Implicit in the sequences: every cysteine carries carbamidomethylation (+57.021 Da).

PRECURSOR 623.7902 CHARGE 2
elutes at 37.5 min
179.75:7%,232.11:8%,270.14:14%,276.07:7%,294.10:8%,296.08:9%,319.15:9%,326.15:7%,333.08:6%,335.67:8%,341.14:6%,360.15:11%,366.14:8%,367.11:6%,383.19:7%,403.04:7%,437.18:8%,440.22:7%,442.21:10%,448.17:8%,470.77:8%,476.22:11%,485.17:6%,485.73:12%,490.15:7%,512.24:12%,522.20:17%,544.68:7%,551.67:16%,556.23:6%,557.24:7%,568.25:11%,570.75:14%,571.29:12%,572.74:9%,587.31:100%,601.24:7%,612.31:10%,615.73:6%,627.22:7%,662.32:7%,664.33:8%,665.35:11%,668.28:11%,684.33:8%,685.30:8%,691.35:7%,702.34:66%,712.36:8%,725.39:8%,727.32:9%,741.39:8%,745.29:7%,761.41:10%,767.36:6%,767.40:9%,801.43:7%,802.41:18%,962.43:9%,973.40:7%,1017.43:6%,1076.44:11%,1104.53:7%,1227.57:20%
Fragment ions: y5 587.31, y6 +D 702.34, y7 +V 801.43, y6-H2O 684.33, y6-NH3 685.30
Sequence: GIDCVDPQQSK
Confidence: strong, 90%
Runners-up: -
Modified residues: only the fixed ones
Chemical formula: C50H83N15O20S
Monoisotopic mass: 1245.5660 Da
Explained intensity: 26%
From protein: Protein efr3 (efr3, O59817)
Organism: Schizosaccharomyces pombe
Stretches of unproven order: G1-C4, P7-K11

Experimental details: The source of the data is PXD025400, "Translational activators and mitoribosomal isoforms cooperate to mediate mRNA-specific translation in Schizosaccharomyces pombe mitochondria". Sample origin: Schizosaccharomyces pombe 927. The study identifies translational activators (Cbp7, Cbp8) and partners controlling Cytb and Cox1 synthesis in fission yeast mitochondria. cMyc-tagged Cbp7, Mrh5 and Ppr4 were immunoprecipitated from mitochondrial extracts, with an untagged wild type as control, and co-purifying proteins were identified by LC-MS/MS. Sample conditions: material: mitochondria; extract: anti-cMyc immunoprecipitate. The protease used was trypsin. Note that the instrument was timsTOF Pro.